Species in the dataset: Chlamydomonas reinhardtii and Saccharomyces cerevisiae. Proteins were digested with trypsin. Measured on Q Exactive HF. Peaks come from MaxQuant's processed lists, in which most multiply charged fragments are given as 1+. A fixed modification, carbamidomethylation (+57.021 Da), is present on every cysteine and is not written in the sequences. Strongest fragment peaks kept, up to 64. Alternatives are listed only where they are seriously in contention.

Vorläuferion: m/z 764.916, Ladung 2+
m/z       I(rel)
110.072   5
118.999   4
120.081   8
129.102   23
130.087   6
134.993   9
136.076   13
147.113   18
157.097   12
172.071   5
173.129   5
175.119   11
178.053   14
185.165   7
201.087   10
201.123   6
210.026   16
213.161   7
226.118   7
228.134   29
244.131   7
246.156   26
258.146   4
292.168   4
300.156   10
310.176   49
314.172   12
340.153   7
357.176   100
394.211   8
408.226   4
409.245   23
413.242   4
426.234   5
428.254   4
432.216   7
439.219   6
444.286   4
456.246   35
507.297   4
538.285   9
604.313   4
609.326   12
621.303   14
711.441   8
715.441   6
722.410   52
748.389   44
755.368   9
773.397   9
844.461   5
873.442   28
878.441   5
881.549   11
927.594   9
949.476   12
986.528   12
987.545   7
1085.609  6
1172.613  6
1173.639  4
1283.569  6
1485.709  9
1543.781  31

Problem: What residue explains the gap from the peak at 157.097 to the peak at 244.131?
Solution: The residue matching the gap of 87.034 is serine (S), residue mass 87.032.

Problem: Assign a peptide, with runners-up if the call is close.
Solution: VGSLSVITPATANNGK [0.90]

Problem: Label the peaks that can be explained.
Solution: 873.442 (y9+) | 129.102 (a2+) | 147.113 (y1+) | 986.528 (y10+) | 157.097 (b2+) | 755.368 (y8-NH3+) | 226.118 (b3-H2O+) | 244.131 (b3+) | 432.216 (y4+) | 1085.609 (y11+) | 1172.613 (y12+) | 130.087 (y1-NH3+) | 426.234 (b5-H2O+) | 604.313 (y6+)

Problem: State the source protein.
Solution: Aspartate aminotransferase, mitochondrial (AAT1, Q01802, Saccharomyces cerevisiae), residues 295 to 310.

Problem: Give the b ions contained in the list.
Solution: b2 and b3.

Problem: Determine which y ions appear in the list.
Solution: y1, y4, y6, y9, y10, y11 and y12.